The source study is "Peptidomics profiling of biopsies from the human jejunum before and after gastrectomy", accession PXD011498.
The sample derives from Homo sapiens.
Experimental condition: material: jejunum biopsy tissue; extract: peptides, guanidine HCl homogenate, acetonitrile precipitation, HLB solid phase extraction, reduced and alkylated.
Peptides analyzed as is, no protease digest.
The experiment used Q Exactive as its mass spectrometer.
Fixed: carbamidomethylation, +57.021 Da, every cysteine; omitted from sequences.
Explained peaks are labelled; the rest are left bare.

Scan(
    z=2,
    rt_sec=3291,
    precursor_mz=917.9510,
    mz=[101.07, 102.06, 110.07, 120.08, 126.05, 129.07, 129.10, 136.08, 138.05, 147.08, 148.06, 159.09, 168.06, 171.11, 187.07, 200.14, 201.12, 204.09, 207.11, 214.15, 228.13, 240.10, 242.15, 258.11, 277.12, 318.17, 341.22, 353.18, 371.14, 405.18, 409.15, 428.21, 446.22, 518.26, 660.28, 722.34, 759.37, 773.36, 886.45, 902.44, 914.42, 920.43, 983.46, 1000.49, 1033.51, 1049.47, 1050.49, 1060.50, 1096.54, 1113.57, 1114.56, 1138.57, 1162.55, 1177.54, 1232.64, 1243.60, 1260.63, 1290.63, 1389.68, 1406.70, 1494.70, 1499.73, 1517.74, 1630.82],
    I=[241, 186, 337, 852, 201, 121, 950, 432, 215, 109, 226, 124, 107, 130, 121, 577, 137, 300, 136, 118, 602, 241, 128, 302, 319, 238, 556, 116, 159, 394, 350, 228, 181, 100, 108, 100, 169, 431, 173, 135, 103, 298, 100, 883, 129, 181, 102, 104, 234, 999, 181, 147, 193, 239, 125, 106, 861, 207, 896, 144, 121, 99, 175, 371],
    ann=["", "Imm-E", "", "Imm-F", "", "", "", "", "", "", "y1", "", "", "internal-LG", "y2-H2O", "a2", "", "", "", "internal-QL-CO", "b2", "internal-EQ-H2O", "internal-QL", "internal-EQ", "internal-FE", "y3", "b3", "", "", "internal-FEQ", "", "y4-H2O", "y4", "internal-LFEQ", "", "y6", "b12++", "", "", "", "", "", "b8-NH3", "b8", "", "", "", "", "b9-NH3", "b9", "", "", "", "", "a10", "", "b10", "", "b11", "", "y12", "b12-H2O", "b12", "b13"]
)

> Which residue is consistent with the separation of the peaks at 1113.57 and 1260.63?
Gap 147.06: phenylalanine (F), residue mass 147.07.

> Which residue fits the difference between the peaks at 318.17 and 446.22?
It works out to 128.05, which fits glutamine (Q) (residue mass 128.06).

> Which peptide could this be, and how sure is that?
NLIKQNCELFEQLGE
Reliability: high, 99%

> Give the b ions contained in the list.
b2, b3, b8, b9, b10, b11, b12 and b13.

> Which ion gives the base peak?
Peak m/z 1113.57 -> b9: the first 9 residues (NLIKQNCEL), charge 1+.

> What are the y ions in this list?
y1, y3, y4, y6 and y12.